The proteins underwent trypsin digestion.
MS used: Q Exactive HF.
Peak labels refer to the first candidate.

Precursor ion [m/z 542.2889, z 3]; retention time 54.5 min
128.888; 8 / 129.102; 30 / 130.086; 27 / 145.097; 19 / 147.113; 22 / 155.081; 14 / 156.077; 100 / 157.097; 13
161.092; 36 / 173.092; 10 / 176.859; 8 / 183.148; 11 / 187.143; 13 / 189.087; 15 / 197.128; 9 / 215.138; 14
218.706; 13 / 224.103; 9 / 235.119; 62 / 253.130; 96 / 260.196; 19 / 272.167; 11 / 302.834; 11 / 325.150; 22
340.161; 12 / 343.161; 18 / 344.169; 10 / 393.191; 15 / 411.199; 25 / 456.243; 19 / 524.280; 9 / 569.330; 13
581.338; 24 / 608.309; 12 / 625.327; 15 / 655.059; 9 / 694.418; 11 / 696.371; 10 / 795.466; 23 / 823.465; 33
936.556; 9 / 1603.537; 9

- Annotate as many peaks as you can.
  156.077 = y1 | 253.130 = y2 | 340.161 = y3 | 411.199 = y4 | 524.280 = y5 | 625.327 = y6 | 696.371 = y7 | 189.087 = b2 | 235.119 = y2-H2O | 393.191 = y4-H2O | 161.092 = a2 | 343.161 = internal-PSGT | 456.243 = internal-PSGTL | 569.330 = internal-PSGTLL

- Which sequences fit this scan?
  TSPSGTLLATATLASPH
P(correct): 0.99
Lower-ranked matches: none close

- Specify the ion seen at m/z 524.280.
  The peak at m/z 524.280 is the ion y5, which here means the last 5 residues (LASPH), charge 1+.

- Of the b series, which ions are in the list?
  b2.

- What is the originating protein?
  Uncharacterized protein (PROFUN_12677, A0A2P6N725, Planoprotostelium fungivorum), residues 276 to 292.

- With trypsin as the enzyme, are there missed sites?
  Missed cleavages: none.